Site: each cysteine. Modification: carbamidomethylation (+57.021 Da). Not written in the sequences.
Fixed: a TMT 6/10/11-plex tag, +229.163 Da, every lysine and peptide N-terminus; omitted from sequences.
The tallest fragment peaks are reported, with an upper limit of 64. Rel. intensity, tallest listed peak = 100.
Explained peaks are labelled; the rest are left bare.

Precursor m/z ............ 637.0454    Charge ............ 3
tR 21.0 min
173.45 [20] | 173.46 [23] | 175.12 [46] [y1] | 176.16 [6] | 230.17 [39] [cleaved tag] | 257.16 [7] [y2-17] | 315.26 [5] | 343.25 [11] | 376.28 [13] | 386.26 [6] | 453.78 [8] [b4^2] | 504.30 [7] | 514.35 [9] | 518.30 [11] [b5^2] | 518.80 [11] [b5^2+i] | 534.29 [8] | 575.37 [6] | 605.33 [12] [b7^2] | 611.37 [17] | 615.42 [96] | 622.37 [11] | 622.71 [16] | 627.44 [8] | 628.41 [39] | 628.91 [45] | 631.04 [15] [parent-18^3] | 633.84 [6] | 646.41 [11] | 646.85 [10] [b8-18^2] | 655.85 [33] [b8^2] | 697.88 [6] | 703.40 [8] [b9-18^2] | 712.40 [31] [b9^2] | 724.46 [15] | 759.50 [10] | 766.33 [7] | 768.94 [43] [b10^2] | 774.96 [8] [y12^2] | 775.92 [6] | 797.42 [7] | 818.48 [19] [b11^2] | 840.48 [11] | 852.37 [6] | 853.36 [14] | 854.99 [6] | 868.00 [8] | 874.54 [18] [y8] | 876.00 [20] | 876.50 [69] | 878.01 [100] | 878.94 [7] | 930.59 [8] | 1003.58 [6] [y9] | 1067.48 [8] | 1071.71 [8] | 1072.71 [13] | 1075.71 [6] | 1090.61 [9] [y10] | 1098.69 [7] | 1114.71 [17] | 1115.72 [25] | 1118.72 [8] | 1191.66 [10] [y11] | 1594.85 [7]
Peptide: MKTSESSTILVVR
P(correct): 99%
Also possible: nothing close
Modifications: only the fixed ones | Elemental formula: C77[13C]8H151N19[15N]2O25S | Monoisotopic mass: 1908.1120 Da | Precursor neutral mass: 1908.114 Da | Order not shown by the fragments: none

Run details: The sample was prepared from Homo sapiens. Recorded for this sample: material: sperm from semen; clinical group: normal. enzyme=trypsin. The instrument in this experiment was Orbitrap Fusion; ions were fragmented by HCD.